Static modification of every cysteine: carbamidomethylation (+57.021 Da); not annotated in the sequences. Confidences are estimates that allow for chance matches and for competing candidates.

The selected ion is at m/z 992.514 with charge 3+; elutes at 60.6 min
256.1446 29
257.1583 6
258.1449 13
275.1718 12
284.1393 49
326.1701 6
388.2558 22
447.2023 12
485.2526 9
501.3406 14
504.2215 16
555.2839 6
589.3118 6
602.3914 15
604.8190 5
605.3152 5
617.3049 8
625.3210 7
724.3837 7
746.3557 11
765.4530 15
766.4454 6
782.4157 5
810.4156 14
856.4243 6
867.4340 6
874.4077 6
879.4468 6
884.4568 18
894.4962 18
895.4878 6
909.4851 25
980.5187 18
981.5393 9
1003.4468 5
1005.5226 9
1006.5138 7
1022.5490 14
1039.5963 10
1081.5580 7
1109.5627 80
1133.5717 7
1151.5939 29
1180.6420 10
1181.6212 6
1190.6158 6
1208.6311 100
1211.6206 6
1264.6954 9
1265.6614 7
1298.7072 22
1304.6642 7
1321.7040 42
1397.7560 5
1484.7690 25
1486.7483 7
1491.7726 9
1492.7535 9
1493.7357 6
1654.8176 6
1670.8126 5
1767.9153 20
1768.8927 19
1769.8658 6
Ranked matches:
- IFSHPEVVAEVPWYGIEQEYTLLQK [99%]
Mods: none
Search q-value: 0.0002
Order not shown by the fragments: I1-H4, P5-V7, P12-W13, Q24-K25
Matched peaks:
256.1446 29 int(PW-CO)
257.1583 6 unknown
258.1449 13 y2-NH3+
275.1718 12 y2+
284.1393 49 int(PW)
326.1701 6 int(PEV)
388.2558 22 y3+
447.2023 12 int(PWY)
485.2526 9 b4+
501.3406 14 y4+
504.2215 16 int(PWYG)
555.2839 6 b10++
589.3118 6 unknown
602.3914 15 y5+
604.8190 5 b11++
605.3152 5 b11++ 13C
617.3049 8 int(PWYGI)
625.3210 7 int(PEVVAE)
724.3837 7 unknown
746.3557 11 int(PWYGIE)
765.4530 15 y6+
766.4454 6 unknown
782.4157 5 a7+
810.4156 14 b7+
856.4243 6 b15++
867.4340 6 unknown
874.4077 6 unknown
879.4468 6 unknown
884.4568 18 y14++
894.4962 18 y7+
895.4878 6 unknown
909.4851 25 b8+
980.5187 18 b9+
981.5393 9 unknown
1003.4468 5 unknown
1005.5226 9 y8-NH3+
1006.5138 7 unknown
1022.5490 14 y8+
1039.5963 10 unknown
1081.5580 7 unknown
1109.5627 80 b10+
1133.5717 7 y9-H2O+
1151.5939 29 y9+
1180.6420 10 a11+
1181.6212 6 unknown
1190.6158 6 b11-H2O+
1208.6311 100 b11+
1211.6206 6 unknown
1264.6954 9 y10+
1265.6614 7 unknown
1298.7072 22 unknown
1304.6642 7 y11-NH3+
1321.7040 42 y11+
1397.7560 5 unknown
1484.7690 25 y12+
1486.7483 7 unknown
1491.7726 9 b13+
1492.7535 9 unknown
1493.7357 6 unknown
1654.8176 6 b14+
1670.8126 5 unknown
1767.9153 20 y14+
1768.8927 19 unknown
1769.8658 6 unknown

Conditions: Proteins were proteolysed with trypsin. Data were collected on Q Exactive HF.